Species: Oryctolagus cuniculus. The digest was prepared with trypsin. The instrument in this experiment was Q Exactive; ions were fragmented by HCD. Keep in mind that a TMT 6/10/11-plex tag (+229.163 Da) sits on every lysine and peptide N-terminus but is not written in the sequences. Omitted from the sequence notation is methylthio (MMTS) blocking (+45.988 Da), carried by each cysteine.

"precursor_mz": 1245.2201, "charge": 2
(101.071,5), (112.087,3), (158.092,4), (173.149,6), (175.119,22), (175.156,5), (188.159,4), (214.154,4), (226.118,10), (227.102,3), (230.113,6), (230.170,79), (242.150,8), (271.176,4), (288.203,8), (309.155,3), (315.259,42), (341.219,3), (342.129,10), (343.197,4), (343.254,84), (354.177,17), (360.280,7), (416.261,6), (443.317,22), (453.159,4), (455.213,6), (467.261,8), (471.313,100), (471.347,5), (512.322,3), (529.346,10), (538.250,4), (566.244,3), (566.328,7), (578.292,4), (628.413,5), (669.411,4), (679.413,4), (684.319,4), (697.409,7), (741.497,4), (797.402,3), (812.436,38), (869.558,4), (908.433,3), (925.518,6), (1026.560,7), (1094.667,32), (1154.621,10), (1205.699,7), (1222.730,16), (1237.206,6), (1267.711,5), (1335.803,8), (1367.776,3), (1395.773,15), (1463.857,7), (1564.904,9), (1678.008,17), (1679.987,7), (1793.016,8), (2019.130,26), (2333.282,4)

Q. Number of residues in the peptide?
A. Peptide length = 19 residues.

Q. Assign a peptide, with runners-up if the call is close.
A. LQPEDITQIQPQQLVLQLR, probability 0.99

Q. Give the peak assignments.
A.
Imm-Q 101.071
Imm-R-NH3 112.087
y1-NH3+ 158.092
y1+ 175.119
internal QI-CO 214.154
internal QP 226.118
internal PE 227.102
internal TQ 230.113
intact tag 230.170
internal QI 242.150
y2-NH3+ 271.176
y2+ 288.203
a1+ 315.259
internal QLV 341.219
internal PED 342.129
internal ITQ 343.197
b1+ 343.254
internal QPQ 354.177
y3+ 416.261
a2+ 443.317
internal PEDI 455.213
internal QIQP 467.261
b2+ 471.313
y4-NH3+ 512.322
y4+ 529.346
internal PQQLV 566.328
y5+ 628.413
a4+ 669.411
internal PQQLVL 679.413
internal PEDITQ 684.319
b4+ 697.409
y6+ 741.497
b5+ 812.436
y7+ 869.558
b6+ 925.518
b7+ 1026.560
y9+ 1094.667
b8+ 1154.621
y10-NH3+ 1205.699
y10+ 1222.730
b9+ 1267.711
y11+ 1335.803
a10+ 1367.776
b10+ 1395.773
y12+ 1463.857
y13+ 1564.904
y14+ 1678.008
y15+ 1793.016
y17+ 2019.130

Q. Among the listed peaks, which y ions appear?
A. y1, y2, y3, y4, y5, y6, y7, y9, y10, y11, y12, y13, y14, y15 and y17.

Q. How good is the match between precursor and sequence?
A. The theoretical m/z is 1245.2181, which gives an error of +1.6 ppm.

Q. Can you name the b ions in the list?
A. b1, b2, b4, b5, b6, b7, b8, b9 and b10.